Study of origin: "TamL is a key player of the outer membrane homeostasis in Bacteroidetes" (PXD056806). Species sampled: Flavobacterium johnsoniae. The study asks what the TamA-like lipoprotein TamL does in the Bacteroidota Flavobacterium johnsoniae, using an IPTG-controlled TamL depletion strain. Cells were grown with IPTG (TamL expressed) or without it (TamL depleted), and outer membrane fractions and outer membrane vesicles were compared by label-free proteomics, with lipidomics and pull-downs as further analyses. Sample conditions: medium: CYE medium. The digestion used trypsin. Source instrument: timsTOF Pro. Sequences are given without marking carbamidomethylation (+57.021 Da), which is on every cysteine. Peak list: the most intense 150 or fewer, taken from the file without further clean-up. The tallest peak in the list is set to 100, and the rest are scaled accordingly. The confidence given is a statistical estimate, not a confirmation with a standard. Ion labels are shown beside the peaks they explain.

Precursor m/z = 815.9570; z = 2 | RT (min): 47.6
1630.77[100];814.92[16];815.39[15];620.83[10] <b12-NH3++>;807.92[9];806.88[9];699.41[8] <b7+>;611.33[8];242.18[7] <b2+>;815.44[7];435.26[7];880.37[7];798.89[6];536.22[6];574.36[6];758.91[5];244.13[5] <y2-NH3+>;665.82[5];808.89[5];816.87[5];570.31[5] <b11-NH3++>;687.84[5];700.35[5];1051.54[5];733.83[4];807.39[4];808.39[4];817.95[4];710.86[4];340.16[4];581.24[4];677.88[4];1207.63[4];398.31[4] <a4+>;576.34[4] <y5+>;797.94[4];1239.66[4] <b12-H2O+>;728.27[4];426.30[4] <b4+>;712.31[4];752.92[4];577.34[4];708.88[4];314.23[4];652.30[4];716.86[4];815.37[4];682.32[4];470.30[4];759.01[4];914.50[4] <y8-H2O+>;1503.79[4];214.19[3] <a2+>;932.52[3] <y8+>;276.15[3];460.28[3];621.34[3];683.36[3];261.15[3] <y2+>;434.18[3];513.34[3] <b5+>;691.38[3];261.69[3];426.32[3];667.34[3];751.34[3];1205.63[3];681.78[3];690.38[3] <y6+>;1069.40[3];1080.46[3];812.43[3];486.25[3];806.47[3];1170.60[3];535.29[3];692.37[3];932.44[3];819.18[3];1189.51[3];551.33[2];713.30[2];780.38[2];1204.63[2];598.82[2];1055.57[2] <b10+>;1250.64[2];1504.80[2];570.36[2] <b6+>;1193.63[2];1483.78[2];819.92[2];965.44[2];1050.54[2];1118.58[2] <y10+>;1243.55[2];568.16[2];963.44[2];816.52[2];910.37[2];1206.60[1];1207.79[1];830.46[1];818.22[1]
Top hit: KLALSGEELNTTINK, 0.99
Chemical formula: C70H123N19O25
Backbone bonds with an ion: 8 of 14
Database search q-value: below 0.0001